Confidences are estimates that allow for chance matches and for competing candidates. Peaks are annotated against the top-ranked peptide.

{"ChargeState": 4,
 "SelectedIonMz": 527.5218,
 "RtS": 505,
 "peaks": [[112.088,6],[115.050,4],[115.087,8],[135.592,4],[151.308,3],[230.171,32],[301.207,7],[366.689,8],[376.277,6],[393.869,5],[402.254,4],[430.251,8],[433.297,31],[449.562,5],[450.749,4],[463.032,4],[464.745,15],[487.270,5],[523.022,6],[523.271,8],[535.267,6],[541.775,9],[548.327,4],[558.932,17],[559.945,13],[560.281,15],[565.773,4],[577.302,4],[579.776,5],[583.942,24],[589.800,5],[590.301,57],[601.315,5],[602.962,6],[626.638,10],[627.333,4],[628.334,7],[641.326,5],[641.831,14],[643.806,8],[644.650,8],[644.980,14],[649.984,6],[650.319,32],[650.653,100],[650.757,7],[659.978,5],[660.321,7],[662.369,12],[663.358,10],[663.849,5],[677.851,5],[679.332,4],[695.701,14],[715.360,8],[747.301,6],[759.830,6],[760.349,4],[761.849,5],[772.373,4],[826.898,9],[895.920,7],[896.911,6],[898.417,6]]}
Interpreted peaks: y1 +K[+229.1629] at 376.277, y2 +G at 433.297, y4 +GD[+21.9819] at 627.333, y11++ at 590.301, y18+++ at 559.945, y19+++ +E at 602.962, b1 +[+229.1629]-A at 301.207, b2 +E at 430.251, b3 +G at 487.270, b5 +GG at 601.315, b7 +GG at 715.360, b8 +G at 772.373, b9++ +R at 464.745, b11++ +PG at 541.775, b12++ +A at 577.302, b13++ +Q at 641.326, a2 at 402.254, parent-H2O++++ at 523.022, parent-NH3++++ at 523.271, imm. R-NH3 at 112.088, tag ion at 230.171, y18+++ isotope at 560.281
Proposed peptide: [+229.1629]-AEGGGGGGRPGAQAAGGDGK[+229.1629] + a sodium ion in place of a proton (+21.982 Da) (site open)
Assignment confidence: 90%

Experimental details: Species sampled: Gallus gallus. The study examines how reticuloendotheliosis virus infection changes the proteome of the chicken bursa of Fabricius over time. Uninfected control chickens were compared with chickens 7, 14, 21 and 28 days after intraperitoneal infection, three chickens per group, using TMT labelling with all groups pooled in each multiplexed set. Sample conditions: strain: specific-pathogen-free chicken; material: bursa of Fabricius; fraction: 5. The protease here was trypsin. The peptide ions were fragmented by HCD; the mass spectrometer was Q Exactive Plus.